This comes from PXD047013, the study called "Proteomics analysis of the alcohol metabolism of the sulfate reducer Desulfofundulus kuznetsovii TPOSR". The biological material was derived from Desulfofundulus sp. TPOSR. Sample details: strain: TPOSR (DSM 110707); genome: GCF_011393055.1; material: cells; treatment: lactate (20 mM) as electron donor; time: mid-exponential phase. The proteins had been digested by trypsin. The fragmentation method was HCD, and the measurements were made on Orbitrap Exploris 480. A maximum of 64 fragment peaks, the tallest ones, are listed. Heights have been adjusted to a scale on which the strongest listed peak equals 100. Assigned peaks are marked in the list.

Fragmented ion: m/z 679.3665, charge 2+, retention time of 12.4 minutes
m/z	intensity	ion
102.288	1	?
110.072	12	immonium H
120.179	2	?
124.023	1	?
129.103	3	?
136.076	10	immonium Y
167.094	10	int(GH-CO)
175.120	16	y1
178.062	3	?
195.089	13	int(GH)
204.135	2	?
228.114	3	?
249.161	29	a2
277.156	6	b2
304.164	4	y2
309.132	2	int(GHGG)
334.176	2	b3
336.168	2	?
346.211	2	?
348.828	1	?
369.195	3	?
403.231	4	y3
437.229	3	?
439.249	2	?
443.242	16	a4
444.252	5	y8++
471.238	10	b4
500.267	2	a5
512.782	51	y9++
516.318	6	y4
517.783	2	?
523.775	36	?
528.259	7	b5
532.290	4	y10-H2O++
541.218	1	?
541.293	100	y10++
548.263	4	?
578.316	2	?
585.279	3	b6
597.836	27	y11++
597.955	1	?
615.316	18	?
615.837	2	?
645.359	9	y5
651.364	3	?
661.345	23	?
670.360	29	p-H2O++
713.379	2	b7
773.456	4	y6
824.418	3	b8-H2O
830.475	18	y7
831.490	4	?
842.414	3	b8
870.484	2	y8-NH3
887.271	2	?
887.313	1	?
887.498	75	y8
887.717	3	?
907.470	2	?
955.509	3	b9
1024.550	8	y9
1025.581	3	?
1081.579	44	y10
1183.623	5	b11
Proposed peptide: YIGHGGKEIVER (99%)
Modified residues: none | Elemental formula: C60H96N18O18 | Calculated monoisotopic mass: 1356.7150 Da | Mass error: +2.5 ppm | Intensity explained: 80% | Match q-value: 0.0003 | Protein: sulfate adenylyltransferase (SAMN02745219_03055, A0A1M6L4S9) | Peptide ends: one end was not made by the enzyme | Order taken from the database: none